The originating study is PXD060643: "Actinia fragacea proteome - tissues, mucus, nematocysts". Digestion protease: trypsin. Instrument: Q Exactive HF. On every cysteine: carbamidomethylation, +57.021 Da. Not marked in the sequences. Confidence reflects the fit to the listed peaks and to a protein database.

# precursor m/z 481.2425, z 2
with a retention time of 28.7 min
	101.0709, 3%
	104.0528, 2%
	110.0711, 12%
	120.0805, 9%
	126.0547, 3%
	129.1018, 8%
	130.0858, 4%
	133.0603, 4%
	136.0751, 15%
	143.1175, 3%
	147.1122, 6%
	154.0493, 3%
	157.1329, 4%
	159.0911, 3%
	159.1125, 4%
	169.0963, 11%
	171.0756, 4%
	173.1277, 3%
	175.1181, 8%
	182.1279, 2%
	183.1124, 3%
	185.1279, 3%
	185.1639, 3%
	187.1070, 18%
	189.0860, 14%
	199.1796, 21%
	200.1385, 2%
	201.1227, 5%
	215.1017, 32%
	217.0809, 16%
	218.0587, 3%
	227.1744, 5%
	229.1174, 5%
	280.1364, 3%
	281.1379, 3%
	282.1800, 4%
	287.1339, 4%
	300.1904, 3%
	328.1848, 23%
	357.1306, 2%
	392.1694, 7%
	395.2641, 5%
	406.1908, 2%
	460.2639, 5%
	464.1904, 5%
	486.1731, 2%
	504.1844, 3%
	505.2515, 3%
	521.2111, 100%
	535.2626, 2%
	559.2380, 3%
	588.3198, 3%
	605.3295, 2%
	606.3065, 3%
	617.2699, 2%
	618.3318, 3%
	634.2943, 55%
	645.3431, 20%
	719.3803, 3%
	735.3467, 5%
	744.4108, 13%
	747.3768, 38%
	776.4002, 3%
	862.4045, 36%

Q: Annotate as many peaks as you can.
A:
464.19 → y3 +CRE
521.21 → y4 +G
634.29 → y5 +I
747.38 → y6 +L
862.40 → y7 +D
215.10 → b2 +VD
328.18 → b3 +L
287.13 → y2-NH3
504.18 → y4-NH3
617.27 → y5-NH3
187.11 → a2
300.19 → a3
199.18 → int(LI-CO)
201.12 → int(DL-CO)
218.06 → int(GC)
227.17 → int(LI)
229.12 → int(DL)

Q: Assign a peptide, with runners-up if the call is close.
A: VDLIGCRE (very strong)